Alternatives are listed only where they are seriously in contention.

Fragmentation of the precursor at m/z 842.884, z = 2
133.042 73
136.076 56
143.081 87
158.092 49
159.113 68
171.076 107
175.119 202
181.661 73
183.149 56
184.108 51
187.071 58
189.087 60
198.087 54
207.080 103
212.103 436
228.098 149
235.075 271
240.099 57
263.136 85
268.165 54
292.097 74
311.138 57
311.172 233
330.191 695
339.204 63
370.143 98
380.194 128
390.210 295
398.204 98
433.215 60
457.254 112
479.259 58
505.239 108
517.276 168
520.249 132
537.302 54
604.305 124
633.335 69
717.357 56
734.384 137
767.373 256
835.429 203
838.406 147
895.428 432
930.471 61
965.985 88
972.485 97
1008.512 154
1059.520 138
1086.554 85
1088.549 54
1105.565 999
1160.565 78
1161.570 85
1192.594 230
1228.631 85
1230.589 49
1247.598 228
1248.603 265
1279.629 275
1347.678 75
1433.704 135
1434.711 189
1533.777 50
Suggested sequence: STGC[Carbamidomethyl]SSPLGAYVDNTR, probability 99%
Modifications: carbamidomethylation on C4; Elemental formula: C68H109N21O27S; Backbone bonds with an ion: 12 of 15; Protein match: Possible lipoprotein LprO (lprO, O07423); Species: Mycobacterium tuberculosis
Fragment ions:
133.042 imm. C(cam)
136.076 imm. Y
158.092 y1-NH3
171.076 b2-H2O
175.119 y1
189.087 b2
228.098 b3-H2O
268.165 int(PLG)
339.204 int(PLGA)
390.210 y3
505.239 y4
604.305 y5
767.373 y6
838.406 y7
895.428 y8
1008.512 y9
1105.565 y10
1192.594 y11
1279.629 y12

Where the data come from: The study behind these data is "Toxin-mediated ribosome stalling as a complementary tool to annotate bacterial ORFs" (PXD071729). Sample from Mycobacterium tuberculosis H37Rv. Protein cleavage by trypsin. The instrument was Orbitrap Eclipse.